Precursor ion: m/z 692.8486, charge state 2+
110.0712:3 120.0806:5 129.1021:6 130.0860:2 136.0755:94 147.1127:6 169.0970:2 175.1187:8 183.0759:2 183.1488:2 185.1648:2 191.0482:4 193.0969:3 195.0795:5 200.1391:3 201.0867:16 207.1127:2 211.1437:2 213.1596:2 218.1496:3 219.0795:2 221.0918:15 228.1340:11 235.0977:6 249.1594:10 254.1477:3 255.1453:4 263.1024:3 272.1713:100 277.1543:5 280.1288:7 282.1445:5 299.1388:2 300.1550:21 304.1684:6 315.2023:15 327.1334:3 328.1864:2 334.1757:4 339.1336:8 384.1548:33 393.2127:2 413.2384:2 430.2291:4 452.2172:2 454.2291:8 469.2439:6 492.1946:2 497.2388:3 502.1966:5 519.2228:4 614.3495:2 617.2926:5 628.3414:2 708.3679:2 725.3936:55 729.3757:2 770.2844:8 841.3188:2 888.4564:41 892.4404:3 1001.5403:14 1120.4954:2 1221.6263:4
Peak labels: 175.1187 is y1+, 272.1713 is y2+, 628.3414 is y5+, 725.3936 is y6+, 888.4564 is y7+, 1001.5403 is y8+, 1221.6263 is y10+, 221.0918 is b2+, 384.1548 is b3+, 497.2388 is b4+, 255.1453 is y2-NH3+, 708.3679 is y6-NH3+, 193.0969 is a2+, 469.2439 is a4+, 183.1488 is int PL-CO, 211.1437 is int PL, 249.1594 is int YI-CO, 277.1543 is int YI, 334.1757 is int GYI, 454.2291 is int PLQD, 136.0755 is imm. Y
Top candidate: YGYIYPLQDPR
Posterior probability: 99%
Mods: none | Molecular formula: C66H93N15O18 | Theoretical neutral mass: 1383.6823 Da | Precursor error: +0.2 ppm | Explained intensity: 67% | Bonds covered: 8 of 10 | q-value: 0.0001 | Species: Bos taurus | Measured neutral mass: 1383.683 Da | Residues whose order the peaks leave open: L7-D9

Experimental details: Taxonomy: Bos taurus. Sample details: material: rod outer segment membranes. The peptides come from proteins digested with trypsin. Instrument: Orbitrap Exploris 480, HCD.